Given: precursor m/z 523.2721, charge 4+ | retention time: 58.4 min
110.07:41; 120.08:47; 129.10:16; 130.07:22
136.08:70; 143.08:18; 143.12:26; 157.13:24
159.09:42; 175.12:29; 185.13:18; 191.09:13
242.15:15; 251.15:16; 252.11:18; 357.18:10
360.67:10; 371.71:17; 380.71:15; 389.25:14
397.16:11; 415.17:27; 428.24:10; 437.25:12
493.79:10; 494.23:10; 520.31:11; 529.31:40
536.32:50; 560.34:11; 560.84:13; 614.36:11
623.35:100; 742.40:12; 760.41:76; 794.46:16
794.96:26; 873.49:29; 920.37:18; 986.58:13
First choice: YNHWFDGLALLHSFTIR (confidence 0.99)
Modified residues: none
Chemical formula: C100H140N26O24
Calculated mass: 2089.0534 Da
Mass error: +2.8 ppm
Intensity explained: 82%
Backbone bonds with an ion: 11 of 16
Organism: Homo sapiens
Neutral mass: 2089.059 Da
Peak identities:
623.35  y(5)
760.41  y(6)
136.08  Imm-Y
536.32  y(4)
120.08  Imm-F
159.09  Imm-W
110.07  Imm-H
529.31  y(9)^2+
175.12  y(1)
873.49  y(7)
415.17  b(3)
157.13  int(LA-CO)
252.11  int(NH)
185.13  int(LA)
920.37  b(7)
371.71  y(6)-H2O^2+
251.15  int(LH)
242.15  int(GLA)
380.71  y(6)^2+
389.25  y(3)
986.58  y(8)
437.25  y(7)^2+
742.40  y(6)-H2O
397.16  b(3)-H2O
520.31  y(9)-H2O^2+
614.36  y(11)^2+
357.18  int(DGLA)
493.79  y(8)^2+
428.24  y(7)-H2O^2+

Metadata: The biological material was derived from Homo sapiens. Digestion: trypsin. For these spectra the fragmentation method was HCD.